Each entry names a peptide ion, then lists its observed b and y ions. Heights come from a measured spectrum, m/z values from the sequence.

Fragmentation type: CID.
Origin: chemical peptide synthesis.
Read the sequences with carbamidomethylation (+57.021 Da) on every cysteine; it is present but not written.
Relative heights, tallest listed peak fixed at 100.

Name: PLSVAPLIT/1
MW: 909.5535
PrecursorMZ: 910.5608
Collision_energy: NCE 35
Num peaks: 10
298.176 2 b3
397.245 3 b4
443.286 35 y4
468.282 25 b5
514.324 13 y5
565.334 2 b6
613.392 2 y6
678.419 22 b7
700.424 2 y7
791.503 100 b8

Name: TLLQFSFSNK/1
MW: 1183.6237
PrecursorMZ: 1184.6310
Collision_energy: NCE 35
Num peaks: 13
348.188 6 y3
456.282 5 b4
495.256 41 y4
582.288 84 y5
603.350 17 b5
690.382 12 b6
729.357 100 y6
837.451 17 b7
857.415 35 y7
924.483 10 b8
970.499 96 y8
1038.526 8 b9
1083.583 6 y9

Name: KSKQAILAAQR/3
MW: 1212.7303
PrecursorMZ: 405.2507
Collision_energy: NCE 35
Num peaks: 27
175.119 13 y1
187.611 1 y3^2+
216.134 4 b2
223.130 4 y4^2+
272.166 3 b5^2+
279.672 20 y5^2+
303.178 12 y2
328.708 55 b6^2+
336.214 3 y6^2+
344.229 4 b3
371.732 38 y7^2+
374.215 51 y3
385.250 33 b7^2+
420.769 13 b8^2+
435.761 5 y8^2+
445.252 100 y4
456.287 6 b9^2+
472.288 6 b4
499.809 6 y9^2+
520.317 16 b10^2+
543.325 49 b5
558.336 95 y5
656.409 17 b6
671.420 2 y6
742.457 2 y7
769.493 2 b7
870.516 1 y8

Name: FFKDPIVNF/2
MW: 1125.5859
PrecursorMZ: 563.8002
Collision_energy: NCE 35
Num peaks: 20
166.086 10 y1
269.637 1 b4^2+
280.129 48 y2
295.144 14 b2
374.705 1 b6^2+
379.198 20 y3
423.239 4 b3
424.239 12 b7^2+
481.261 62 b8^2+
490.266 8 y8^2+
492.282 4 y4
538.266 15 b4
589.334 14 y5
635.319 1 b5
704.361 10 y6
748.403 40 b6
832.456 26 y7
847.471 100 b7
961.514 27 b8
979.525 4 y8

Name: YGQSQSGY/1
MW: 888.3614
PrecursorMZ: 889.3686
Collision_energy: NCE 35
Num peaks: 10
326.135 16 y3
349.151 31 b3
436.183 50 b4
454.193 30 y4
541.225 47 y5
564.241 100 b5
651.273 81 b6
669.284 22 y6
708.295 53 b7
726.305 17 y7

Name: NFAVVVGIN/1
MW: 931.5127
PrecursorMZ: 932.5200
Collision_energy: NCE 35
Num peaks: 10
333.156 4 b3
402.235 2 y4
432.224 7 b4
501.303 4 y5
531.293 21 b5
600.372 2 y6
630.361 27 b6
671.409 2 y7
687.382 18 b7
800.466 100 b8

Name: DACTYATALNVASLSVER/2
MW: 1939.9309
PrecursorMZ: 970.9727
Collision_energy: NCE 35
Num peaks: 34
304.162 7 y2
347.102 2 b3
403.230 14 y3
448.150 2 b4
487.767 6 y9^2+
490.262 69 y4
579.828 11 y11^2+
603.346 40 y5
611.213 24 b5
630.351 6 y12^2+
665.870 8 y13^2+
682.250 14 b6
690.378 100 y6
747.402 6 y14^2+
761.415 48 y7
783.298 30 b7
797.925 10 y15^2+
854.335 36 b8
860.484 19 y8
877.941 37 y16^2+
913.459 16 y17^2+
1081.462 2 b10
1087.611 69 y10
1158.648 44 y11
1180.530 56 b11
1251.567 54 b12
1259.695 27 y12
1330.733 39 y13
1338.599 23 b13
1451.683 44 b14
1493.796 9 y14
1538.716 21 b15
1637.784 5 b16
1766.827 6 b17

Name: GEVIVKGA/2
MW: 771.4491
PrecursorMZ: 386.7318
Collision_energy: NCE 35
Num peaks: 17
147.076 14 y2
187.071 53 b2
187.624 4 y4^2+
244.166 2 y5^2+
275.171 13 y3
286.140 62 b3
293.700 41 y6^2+
313.697 6 b6^2+
342.208 6 b7^2+
358.221 4 y7^2+
374.240 56 y4
399.224 18 b4
487.324 100 y5
498.292 20 b5
586.392 95 y6
626.387 23 b6
683.409 4 b7

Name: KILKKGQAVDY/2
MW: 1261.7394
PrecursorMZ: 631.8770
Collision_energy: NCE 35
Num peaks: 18
242.186 6 b2
297.108 4 y2
355.270 3 b3
434.292 2 b8^2+
467.214 2 y4
483.365 22 b4
511.287 2 y9^2+
541.340 100 b10^2+
567.830 2 y10^2+
595.272 2 y5
611.460 5 b5
668.482 1 b6
780.389 9 y7
796.540 5 b7
867.577 5 b8
908.484 9 y8
966.646 5 b9
1021.568 25 y9

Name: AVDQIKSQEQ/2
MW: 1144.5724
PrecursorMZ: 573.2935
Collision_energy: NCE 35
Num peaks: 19
171.113 5 b2
276.119 12 y2
286.140 9 b3
404.178 4 y3
414.198 12 b4
430.727 2 y7^2+
488.241 34 y8^2+
491.210 34 y4
500.259 7 b9^2+
527.282 61 b5
537.775 5 y9^2+
619.305 100 y5
655.377 11 b6
732.389 41 y6
742.409 3 b7
860.447 12 y7
870.468 34 b8
975.474 25 y8
999.511 61 b9

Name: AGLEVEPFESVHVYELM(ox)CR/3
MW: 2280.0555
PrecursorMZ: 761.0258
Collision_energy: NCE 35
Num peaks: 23
242.150 2 b3
371.193 8 b4
470.261 11 b5
482.185 4 y3
562.255 3 y8^2+
595.269 1 y4
599.304 15 b6
648.317 2 b12^2+
655.305 5 y10^2+
697.851 2 b13^2+
719.826 2 y11^2+
724.312 2 y5
793.361 2 y12^2+
841.887 100 y13^2+
843.425 31 b8
843.904 2 b15^2+
887.375 3 y6
906.408 80 y14^2+
955.942 70 y15^2+
972.467 2 b9
986.443 1 y7
1020.464 32 y16^2+
1123.502 1 y8

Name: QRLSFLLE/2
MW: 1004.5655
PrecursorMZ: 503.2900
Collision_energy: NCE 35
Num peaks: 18
148.060 20 y1
243.145 8 b4^2+
261.145 54 y2
285.167 7 b2
316.679 2 b5^2+
373.221 27 b6^2+
374.229 15 y3
398.251 8 b3
429.763 83 b7^2+
439.261 11 y7^2+
485.283 70 b4
521.297 8 y4
608.329 6 y5
632.352 25 b5
721.413 7 y6
745.436 100 b6
858.520 98 b7
877.514 3 y7